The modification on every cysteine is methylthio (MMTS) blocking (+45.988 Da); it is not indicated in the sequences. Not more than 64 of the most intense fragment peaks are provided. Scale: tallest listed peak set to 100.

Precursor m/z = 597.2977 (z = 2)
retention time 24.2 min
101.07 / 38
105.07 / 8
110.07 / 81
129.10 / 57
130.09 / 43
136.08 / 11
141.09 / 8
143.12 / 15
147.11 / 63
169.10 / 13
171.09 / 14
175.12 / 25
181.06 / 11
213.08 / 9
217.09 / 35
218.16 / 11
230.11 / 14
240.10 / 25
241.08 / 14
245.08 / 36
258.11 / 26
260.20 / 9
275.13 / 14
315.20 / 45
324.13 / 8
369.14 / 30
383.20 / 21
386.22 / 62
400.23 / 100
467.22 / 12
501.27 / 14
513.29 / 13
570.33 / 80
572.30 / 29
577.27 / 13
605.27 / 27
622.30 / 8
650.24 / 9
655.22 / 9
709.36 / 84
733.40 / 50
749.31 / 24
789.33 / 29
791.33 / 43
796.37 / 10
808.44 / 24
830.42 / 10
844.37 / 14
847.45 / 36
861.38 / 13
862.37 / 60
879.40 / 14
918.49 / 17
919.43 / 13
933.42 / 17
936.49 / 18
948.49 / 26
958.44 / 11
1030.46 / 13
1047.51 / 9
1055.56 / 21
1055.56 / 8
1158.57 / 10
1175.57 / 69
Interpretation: QEQVHADAPAK - almost certain
PTMs: none
Monoisotopic mass: 1192.5836 Da
Precursor error: -2.3 ppm
Bonds covered: 7 of 10
Protein match: Vitellogenin (EOD39_12989, A0A662YPP2)
Protein positions: 318-328
Observed mass: 1192.581 Da
Specificity: one end was not made by the enzyme
Peak labels: imm H (110.07) | y1-NH3 (130.09) | y1 (147.11) | a2 (230.11) | b2-H2O (240.10) | b2-NH3 (241.08) | b2 (258.11) | y3 (315.20) | internal-HAD (324.13) | b3-NH3 (369.14) | b4-H2O (467.22) | y5 (501.27) | y6 (572.30) | b5-NH3 (605.27) | b5 (622.30) | y7 (709.36) | b7-NH3 (791.33) | y8 (808.44) | b8-H2O (861.38) | b8-NH3 (862.37) | b8 (879.40) | y9-H2O (918.49) | y9 (936.49) | b9-H2O (958.44) | b10-NH3 (1030.46) | b10 (1047.51)

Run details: The sample is from Acipenser baerii. Proteins were digested with trypsin. Instrument | Orbitrap Exploris 480.